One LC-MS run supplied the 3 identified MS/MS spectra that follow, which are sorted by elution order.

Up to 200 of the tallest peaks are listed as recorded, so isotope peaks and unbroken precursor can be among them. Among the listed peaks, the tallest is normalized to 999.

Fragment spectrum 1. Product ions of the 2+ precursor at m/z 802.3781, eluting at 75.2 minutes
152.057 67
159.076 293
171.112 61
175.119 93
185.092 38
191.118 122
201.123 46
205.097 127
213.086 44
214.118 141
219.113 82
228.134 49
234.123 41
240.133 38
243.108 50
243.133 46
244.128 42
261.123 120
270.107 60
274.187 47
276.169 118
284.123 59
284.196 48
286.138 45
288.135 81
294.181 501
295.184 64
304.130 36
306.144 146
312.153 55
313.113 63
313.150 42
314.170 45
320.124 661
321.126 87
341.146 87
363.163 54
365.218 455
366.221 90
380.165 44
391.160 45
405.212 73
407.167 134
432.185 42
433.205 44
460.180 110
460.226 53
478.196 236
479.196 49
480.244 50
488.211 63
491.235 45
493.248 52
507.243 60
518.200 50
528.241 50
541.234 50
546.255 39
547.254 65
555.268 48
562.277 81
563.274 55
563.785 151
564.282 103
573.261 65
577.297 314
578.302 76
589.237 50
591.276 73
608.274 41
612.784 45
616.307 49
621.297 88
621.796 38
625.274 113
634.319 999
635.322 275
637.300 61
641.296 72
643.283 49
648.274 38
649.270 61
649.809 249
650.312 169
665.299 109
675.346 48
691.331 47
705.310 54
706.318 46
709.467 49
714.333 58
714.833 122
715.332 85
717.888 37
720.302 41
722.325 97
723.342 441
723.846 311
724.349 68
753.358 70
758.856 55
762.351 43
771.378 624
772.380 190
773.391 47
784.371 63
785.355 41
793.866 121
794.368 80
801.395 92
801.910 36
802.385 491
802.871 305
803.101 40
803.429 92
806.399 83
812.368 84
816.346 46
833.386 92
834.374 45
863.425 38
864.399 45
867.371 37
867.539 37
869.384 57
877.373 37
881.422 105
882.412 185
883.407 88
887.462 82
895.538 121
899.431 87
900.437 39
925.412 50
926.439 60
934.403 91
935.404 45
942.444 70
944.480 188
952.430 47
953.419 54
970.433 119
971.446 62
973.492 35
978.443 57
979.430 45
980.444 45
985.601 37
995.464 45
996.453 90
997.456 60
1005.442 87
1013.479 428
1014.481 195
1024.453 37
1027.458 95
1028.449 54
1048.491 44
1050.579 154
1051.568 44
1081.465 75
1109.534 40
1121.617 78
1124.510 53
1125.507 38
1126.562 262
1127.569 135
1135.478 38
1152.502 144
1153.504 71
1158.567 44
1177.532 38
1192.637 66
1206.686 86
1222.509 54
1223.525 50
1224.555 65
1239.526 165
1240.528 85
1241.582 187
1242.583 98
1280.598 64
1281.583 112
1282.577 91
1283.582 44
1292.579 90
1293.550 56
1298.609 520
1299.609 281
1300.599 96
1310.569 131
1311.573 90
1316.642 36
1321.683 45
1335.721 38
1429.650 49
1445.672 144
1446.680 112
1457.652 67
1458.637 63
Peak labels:
- 294.181: y2
- 365.218: y3
- 480.244: y4
- 577.297: y5
- 634.319: y6
- 771.378: y7
- 899.431: y8
- 1013.479: y9
- 507.243: y9²⁺
- 1126.562: y10
- 563.785: y10²⁺
- 1241.582: y11
- 621.297: y11²⁺
- 1298.609: y12
- 649.809: y12²⁺
- 1445.672: y13
- 723.342: y13²⁺
- 758.856: y14²⁺
- 159.076: b2
- 306.144: b3
- 363.163: b4
- 478.196: b5
- 591.276: b6
- 970.433: b9
- 1027.458: b10
- 1124.510: b11
- 1239.526: b12
- 1310.569: b13
- 1457.652: b14
- 276.169: y2-H2O
- 616.307: y6-H2O
- 881.422: y8-H2O
- 882.412: y8-NH3
- 995.464: y9-H2O
- 996.453: y9-NH3
- 1109.534: y10-NH3
- 555.268: y10-NH3²⁺
- 1224.555: y11-NH3
- 612.784: y11-NH3²⁺
- 1280.598: y12-H2O
- 1281.583: y12-NH3
- 641.296: y12-NH3²⁺
- 714.333: y13-H2O²⁺
- 714.833: y13-NH3²⁺
- 288.135: b3-H2O
- 460.180: b5-H2O
- 573.261: b6-H2O
- 816.346: b8-NH3
- 952.430: b9-H2O
- 953.419: b9-NH3
- 1222.509: b12-NH3
- 1293.550: b13-NH3
- 942.444: a9
- 1282.577: a13
- 1429.650: a14
- 793.866: p-NH3²⁺
- 185.092: internal PD-CO
- 191.118: internal AF-CO
- 205.097: internal FG
- 213.086: internal PD
- 219.113: internal AF
- 228.134: internal LN
- 243.108: internal NQ
- 270.107: internal GPD
- 284.123: internal PDA
- 286.138: internal GDL
- 320.124: internal FGD
- 341.146: internal GPDA
- 380.165: internal NQH
- 391.160: internal AFGD
- 407.167: internal HGPD
- 433.205: internal FGDL
- 493.248: internal LNQH
- 295.184: y2+i
- 321.126: internal FGD+i
- 366.221: y3+i
- 479.196: b5+i
- 564.282: y10²⁺+i
- 578.302: y5+i
- 621.796: y11²⁺+i
- 635.322: y6+i
- 650.312: y12²⁺+i
- 715.332: y13-NH3²⁺+i
- 723.846: y13²⁺+i
- 724.349: y13²⁺+2i
- 772.380: y7+i
- 794.368: p-NH3²⁺+i
- 900.437: y8+i
- 997.456: y9-NH3+i
- 1014.481: y9+i
- 1125.507: b11+i
- 1127.569: y10+i
- 1240.528: b12+i
- 1242.583: y11+i
- 1283.582: a13+i
- 1299.609: y12+i
- 1311.573: b13+i
- 1446.680: y13+i
Plausible peptides:
- SAFGDLNQHGPDAFK: high
Modified residues: none
Precursor neutral mass: 1602.742 Da
Order not fixed by the main ion series: none
Apparently also in the isolation window: AVLEAAPSGRYVMIK (2+, m/z 802.94): b2 171.112, b3 284.196, y9 1050.579, y10 1121.617, y12 1321.683

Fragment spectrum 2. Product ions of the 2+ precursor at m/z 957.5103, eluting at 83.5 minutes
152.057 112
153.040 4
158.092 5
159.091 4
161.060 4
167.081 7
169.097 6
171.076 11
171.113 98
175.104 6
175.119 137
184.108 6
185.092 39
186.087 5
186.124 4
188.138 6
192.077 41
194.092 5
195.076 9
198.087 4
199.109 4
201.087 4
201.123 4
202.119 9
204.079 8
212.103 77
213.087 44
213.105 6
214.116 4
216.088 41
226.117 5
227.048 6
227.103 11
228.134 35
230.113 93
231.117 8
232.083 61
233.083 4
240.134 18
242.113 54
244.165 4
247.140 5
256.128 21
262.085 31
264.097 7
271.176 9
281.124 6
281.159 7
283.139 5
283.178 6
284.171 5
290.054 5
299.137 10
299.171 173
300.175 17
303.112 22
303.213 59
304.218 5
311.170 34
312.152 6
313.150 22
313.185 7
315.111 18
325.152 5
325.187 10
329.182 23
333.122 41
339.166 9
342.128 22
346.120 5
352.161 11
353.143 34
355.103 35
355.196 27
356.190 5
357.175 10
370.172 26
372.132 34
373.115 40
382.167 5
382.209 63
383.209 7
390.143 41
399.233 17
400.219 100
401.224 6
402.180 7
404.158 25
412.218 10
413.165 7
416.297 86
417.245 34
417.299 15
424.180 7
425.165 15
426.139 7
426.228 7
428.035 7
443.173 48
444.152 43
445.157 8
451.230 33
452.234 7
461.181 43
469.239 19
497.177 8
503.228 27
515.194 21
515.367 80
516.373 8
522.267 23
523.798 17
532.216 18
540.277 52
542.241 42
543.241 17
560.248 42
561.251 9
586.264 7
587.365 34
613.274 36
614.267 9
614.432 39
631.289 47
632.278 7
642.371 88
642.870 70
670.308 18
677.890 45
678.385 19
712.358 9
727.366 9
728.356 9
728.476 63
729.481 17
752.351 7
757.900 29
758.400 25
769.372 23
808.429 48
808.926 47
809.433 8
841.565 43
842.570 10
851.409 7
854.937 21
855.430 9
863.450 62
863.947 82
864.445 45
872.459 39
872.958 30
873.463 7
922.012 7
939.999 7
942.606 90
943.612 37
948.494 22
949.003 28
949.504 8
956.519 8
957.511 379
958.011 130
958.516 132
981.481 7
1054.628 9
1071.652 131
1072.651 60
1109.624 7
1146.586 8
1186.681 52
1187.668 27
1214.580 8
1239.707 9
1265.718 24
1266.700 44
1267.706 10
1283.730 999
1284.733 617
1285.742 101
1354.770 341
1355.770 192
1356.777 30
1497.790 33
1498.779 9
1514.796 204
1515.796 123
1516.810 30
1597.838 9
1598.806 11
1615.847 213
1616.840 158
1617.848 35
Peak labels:
- 175.119: y1
- 303.213: y2
- 416.297: y3
- 515.367: y4
- 614.432: y5
- 728.476: y6
- 841.565: y7
- 942.606: y8
- 1071.652: y9
- 1186.681: y10
- 1283.730: y11
- 642.371: y11²⁺
- 1354.770: y12
- 677.890: y12²⁺
- 1514.796: y13
- 757.900: y13²⁺
- 1615.847: y14
- 808.429: y14²⁺
- 872.459: y15²⁺
- 171.113: b2
- 299.171: b3
- 400.219: b4
- 560.248: b5
- 631.289: b6
- 158.092: y1-NH3
- 1054.628: y9-NH3
- 1265.718: y11-H2O
- 1266.700: y11-NH3
- 1597.838: y14-H2O
- 1598.806: y14-NH3
- 863.450: y15-H2O²⁺
- 863.947: y15-NH3²⁺
- 281.159: b3-H2O
- 382.209: b4-H2O
- 542.241: b5-H2O
- 613.274: b6-H2O
- 614.267: b6-NH3
- 271.176: a3
- 948.494: p-H2O²⁺
- 949.003: p-NH3²⁺
- 957.511: p²⁺
- 169.097: internal AP
- 185.092: internal PD-CO
- 186.124: internal NV-CO
- 202.119: internal QT-CO
- 212.103: internal QT-H2O
- 213.087: internal PD
- 214.116: internal NV
- 228.134: internal VQ
- 230.113: internal QT
- 262.085: internal TC[Carbamidomethyl]
- 311.170: internal VQT-H2O
- 313.185: internal NVV
- 315.111: internal TC[Carbamidomethyl]A-H2O
- 329.182: internal VQT
- 333.122: internal TC[Carbamidomethyl]A
- 342.128: internal PDE
- 372.132: internal QTC[Carbamidomethyl]-H2O
- 390.143: internal QTC[Carbamidomethyl]
- 413.165: internal APDE
- 444.152: internal C[Carbamidomethyl]APD
- 461.181: internal QTC[Carbamidomethyl]A
- 670.308: internal PDETLN
- 213.105: internal QT-H2O+i
- 231.117: internal QT+i
- 300.175: b3+i
- 304.218: y2+i
- 383.209: b4-H2O+i
- 401.224: b4+i
- 417.299: y3+i
- 445.157: internal C[Carbamidomethyl]APD+i
- 516.373: y4+i
- 543.241: b5-H2O+i
- 561.251: b5+i
- 642.870: y11²⁺+i
- 678.385: y12²⁺+i
- 729.481: y6+i
- 758.400: y13²⁺+i
- 808.926: y14²⁺+i
- 809.433: y14²⁺+2i
- 842.570: y7+i
- 864.445: y15-NH3²⁺+i
- 872.958: y15²⁺+i
- 873.463: y15²⁺+2i
- 943.612: y8+i
- 949.504: p-NH3²⁺+i
- 958.011: p²⁺+i
- 958.516: p²⁺+2i
- 1072.651: y9+i
- 1267.706: y11-NH3+i
- 1284.733: y11+i
- 1285.742: y11+2i
- 1355.770: y12+i
- 1356.777: y12+2i
- 1515.796: y13+i
- 1516.810: y13+2i
- 1616.840: y14+i
- 1617.848: y14+2i
Plausible peptides:
- AVQTC[Carbamidomethyl]APDETLNVVLKR: high
Modified residues: carbamidomethylation on C5
Precursor neutral mass: 1913.006 Da
Order not fixed by the main ion series: A1-V2

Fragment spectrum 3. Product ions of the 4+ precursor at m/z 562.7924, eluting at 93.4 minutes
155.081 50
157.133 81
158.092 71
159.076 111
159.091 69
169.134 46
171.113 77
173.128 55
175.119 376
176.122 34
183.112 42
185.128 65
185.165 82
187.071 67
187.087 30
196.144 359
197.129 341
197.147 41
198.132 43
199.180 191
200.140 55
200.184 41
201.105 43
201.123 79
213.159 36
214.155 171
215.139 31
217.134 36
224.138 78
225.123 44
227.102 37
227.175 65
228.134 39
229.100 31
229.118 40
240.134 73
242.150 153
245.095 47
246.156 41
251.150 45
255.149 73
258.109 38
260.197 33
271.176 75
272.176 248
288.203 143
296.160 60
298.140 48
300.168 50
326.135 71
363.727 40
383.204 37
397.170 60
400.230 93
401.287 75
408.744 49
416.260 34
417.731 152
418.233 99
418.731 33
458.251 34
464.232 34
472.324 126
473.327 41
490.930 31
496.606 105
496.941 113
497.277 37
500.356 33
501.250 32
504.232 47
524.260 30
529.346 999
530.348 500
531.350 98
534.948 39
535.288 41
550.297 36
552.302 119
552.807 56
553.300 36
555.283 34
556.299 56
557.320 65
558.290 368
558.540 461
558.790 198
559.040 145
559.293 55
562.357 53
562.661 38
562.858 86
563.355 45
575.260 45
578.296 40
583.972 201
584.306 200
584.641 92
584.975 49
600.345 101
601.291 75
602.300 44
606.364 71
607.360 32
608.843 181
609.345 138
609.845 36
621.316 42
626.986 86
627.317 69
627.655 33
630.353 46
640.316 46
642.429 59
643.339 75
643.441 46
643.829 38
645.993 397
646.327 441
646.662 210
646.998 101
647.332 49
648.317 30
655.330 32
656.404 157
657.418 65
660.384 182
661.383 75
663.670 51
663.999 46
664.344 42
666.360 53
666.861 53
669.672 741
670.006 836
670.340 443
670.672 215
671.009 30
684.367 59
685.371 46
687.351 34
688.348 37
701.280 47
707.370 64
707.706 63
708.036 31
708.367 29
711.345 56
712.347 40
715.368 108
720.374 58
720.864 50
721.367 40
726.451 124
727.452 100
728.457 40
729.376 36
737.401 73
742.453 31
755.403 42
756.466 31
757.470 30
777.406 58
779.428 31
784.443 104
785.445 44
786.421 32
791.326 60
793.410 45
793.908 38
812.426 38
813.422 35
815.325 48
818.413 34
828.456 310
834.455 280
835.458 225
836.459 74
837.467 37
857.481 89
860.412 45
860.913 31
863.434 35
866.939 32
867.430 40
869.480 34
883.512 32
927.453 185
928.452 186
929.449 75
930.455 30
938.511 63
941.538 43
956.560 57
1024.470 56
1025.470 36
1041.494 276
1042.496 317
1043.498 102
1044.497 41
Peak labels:
- 175.119: y1
- 288.203: y2
- 416.260: y4
- 660.384: y6
- 408.744: y7²⁺
- 552.302: y10²⁺
- 608.843: y11²⁺
- 666.360: y12²⁺
- 496.606: y13³⁺
- 534.948: y14³⁺
- 583.972: y15³⁺
- 626.986: y16³⁺
- 645.993: y17³⁺
- 669.672: y18³⁺
- 707.370: y19³⁺
- 242.150: b2
- 158.092: y1-NH3
- 271.176: y2-NH3
- 400.230: y7-NH3²⁺
- 793.410: y14-NH3²⁺
- 866.939: y15-NH3²⁺
- 224.138: b2-H2O
- 225.123: b2-NH3
- 296.160: b3-NH3
- 214.155: a2
- 558.290: p-H2O⁴⁺
- 558.540: p-NH3⁴⁺
- 258.109: internal AGE
- 383.204: internal ERP
- 176.122: y1+i
- 496.941: y13³⁺+i
- 497.277: y13³⁺+2i
- 535.288: y14³⁺+i
- 552.807: y10²⁺+i
- 558.790: p-NH3⁴⁺+i
- 559.040: p-NH3⁴⁺+2i
- 559.293: p-NH3⁴⁺+3i
- 584.306: y15³⁺+i
- 584.641: y15³⁺+2i
- 584.975: y15³⁺+3i
- 609.345: y11²⁺+i
- 609.845: y11²⁺+2i
- 627.317: y16³⁺+i
- 627.655: y16³⁺+2i
- 646.327: y17³⁺+i
- 646.662: y17³⁺+2i
- 646.998: y17³⁺+3i
- 661.383: y6+i
- 666.861: y12²⁺+i
- 670.006: y18³⁺+i
- 670.340: y18³⁺+2i
- 670.672: y18³⁺+3i
- 707.706: y19³⁺+i
- 708.036: y19³⁺+2i
- 708.367: y19³⁺+3i
- 793.908: y14-NH3²⁺+i
Plausible peptides:
- QIAGEFDRDLGTERPFAGLR: high
Modified residues: none
Precursor neutral mass: 2247.140 Da
Order not fixed by the main ion series: G11-E13, P15-F16, A17-G18

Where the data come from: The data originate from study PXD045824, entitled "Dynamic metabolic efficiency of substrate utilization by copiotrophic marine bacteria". The study's record names Alteromonas macleodii and Ruegeria pomeroyi DSS-3. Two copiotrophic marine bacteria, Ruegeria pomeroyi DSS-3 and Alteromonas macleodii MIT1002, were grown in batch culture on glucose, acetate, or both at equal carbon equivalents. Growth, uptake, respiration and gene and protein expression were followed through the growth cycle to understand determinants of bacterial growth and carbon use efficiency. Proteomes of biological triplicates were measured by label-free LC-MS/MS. Conditions of this sample: strain: DSS-3; material: cells; medium: glucose + acetate. Digestion: trypsin. Spectra from Orbitrap Fusion.